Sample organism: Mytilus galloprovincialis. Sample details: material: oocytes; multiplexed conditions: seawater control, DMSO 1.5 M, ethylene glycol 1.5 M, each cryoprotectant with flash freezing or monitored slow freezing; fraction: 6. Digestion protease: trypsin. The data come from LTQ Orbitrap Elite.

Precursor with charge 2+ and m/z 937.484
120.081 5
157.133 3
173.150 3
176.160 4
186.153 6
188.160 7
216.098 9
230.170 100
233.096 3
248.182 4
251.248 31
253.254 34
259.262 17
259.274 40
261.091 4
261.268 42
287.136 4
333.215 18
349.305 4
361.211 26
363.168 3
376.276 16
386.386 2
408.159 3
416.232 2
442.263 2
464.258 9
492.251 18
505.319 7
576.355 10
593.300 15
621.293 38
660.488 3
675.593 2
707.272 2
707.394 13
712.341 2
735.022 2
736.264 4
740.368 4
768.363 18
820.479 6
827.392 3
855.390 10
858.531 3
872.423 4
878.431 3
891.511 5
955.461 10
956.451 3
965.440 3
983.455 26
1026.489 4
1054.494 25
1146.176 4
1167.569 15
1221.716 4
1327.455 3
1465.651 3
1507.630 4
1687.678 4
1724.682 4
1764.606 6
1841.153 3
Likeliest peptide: [TMT6plex]-MMEFSQAIMAEK[TMT6plex] - firm
PTMs: a TMT 6/10/11-plex tag on the N-terminus and a TMT 6/10/11-plex tag on K12 | Elemental formula: C76[13C]8H138N16[15N]2O23S3 | Calculated monoisotopic mass: 1872.9553 Da | Bonds covered: 11 of 11 | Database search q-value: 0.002 | Protein match: Uncharacterized protein (MGAL_10B055462, A0A8B6GZE3) | Position in protein: 247-258 | Organism: Mytilus galloprovincialis
Assignments: cleaved tag (230.170); b3 (621.293); b1 (361.211); b6 (983.455); b7 (1054.494); b2 (492.251); a1 (333.215); b4 (768.363); y1 (376.276); a3 (593.300); b8 (1167.569); y4 (707.394); y3 (576.355); b5 (855.390); a6 (955.461); internal SQ (216.098); a2 (464.258); y2 (505.319); y5 (820.479); y6 (891.511); imm F (120.081); a4 (740.368); a7 (1026.489); internal ME (261.091); internal SQA (287.136); internal MEF (408.159); b6-H2O (965.440); internal ME-CO (233.096); internal FSQ (363.168)